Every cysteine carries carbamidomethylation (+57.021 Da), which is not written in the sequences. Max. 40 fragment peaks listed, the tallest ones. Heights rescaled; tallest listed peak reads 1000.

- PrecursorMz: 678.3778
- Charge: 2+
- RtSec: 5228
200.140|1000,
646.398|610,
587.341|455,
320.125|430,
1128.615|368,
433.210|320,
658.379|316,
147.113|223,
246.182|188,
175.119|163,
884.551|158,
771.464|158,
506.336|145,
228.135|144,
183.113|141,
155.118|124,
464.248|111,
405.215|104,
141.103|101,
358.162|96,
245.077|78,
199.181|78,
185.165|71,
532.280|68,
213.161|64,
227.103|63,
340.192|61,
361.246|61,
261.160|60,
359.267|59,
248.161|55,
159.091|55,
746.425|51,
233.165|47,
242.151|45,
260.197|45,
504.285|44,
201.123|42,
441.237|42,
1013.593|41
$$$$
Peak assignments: 147.113 is y1, 248.161 is y2, 361.246 is y3, 587.341 is y5, 658.379 is y6, 771.464 is y7, 884.551 is y8, 1013.593 is y9, 1128.615 is y10, 228.135 is b2, 200.140 is a2, 227.103 is internal PE, 245.077 is internal N[+0.9840]E, 358.162 is internal IN[+0.9840]E, 441.237 is internal PELT
First choice: NIN[+0.9840]ELIAPELTK
Posterior probability: 0.99
Molecular formula: C60H102N14O21
Monoisotopic mass: 1354.7344 Da
Precursor error: +4.9 ppm
Explained intensity: 50%
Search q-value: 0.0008
Neutral mass: 1354.741 Da
Residues the ladder does not order: N1-I2, P8-E9

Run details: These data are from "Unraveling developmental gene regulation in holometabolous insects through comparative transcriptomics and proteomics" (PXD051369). Organism: Bombyx mori. The sample: material: whole animal; time: pupa, day 3 post-pupation; stage: pupa. The protease used was trypsin. The spectra come from Orbitrap Exploris 480, and fragmentation was by HCD.